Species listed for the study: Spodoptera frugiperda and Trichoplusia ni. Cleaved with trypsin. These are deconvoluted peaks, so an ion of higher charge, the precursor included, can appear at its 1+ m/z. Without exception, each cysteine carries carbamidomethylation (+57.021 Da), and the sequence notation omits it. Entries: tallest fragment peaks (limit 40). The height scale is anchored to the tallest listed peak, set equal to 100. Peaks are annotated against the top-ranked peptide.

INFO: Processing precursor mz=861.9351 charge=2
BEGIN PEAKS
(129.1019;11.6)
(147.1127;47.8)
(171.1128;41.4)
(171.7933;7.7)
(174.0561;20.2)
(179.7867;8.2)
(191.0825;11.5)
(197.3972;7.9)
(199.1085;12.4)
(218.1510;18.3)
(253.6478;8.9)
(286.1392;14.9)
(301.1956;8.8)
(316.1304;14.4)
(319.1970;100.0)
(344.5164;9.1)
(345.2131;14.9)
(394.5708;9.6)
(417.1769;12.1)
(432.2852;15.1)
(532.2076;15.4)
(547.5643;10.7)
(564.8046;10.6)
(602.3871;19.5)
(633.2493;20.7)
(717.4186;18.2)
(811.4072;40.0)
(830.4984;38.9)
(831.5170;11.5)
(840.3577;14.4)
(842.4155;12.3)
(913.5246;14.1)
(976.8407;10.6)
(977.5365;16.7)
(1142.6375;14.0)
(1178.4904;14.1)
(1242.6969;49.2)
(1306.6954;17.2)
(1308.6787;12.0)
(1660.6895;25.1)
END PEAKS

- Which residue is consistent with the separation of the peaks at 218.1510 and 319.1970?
  That is a gap of 101.0460, so it matches threonine (T) (residue mass 101.0477).

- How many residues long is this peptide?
  Its length is 15 residues.

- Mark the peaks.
  129.1019 y1-H2O
147.1127 y1
171.1128 a2
199.1085 b2
218.1510 y2
286.1392 internal-LDG
316.1304 internal-PW(+31.99)
319.1970 y3
417.1769 b3
432.2852 y4
532.2076 internal-PW(+31.99)TD
602.3871 y6
633.2493 b5
717.4186 y7
811.4072 y14++
830.4984 y8
977.5365 y9
1178.4904 b10
1242.6969 y12-CH4SO
1306.6954 y12

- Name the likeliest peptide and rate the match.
  TPW(+31.99)TDLM(+15.99)LDGLITAK - 90%

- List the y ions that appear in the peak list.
  y1, y2, y3, y4, y6, y7, y8, y9, y12 and y14.

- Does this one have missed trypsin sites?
  Missed cleavages: none.

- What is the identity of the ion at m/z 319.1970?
  At m/z 319.1970: y3, corresponding to the last 3 residues (TAK), charge 1+.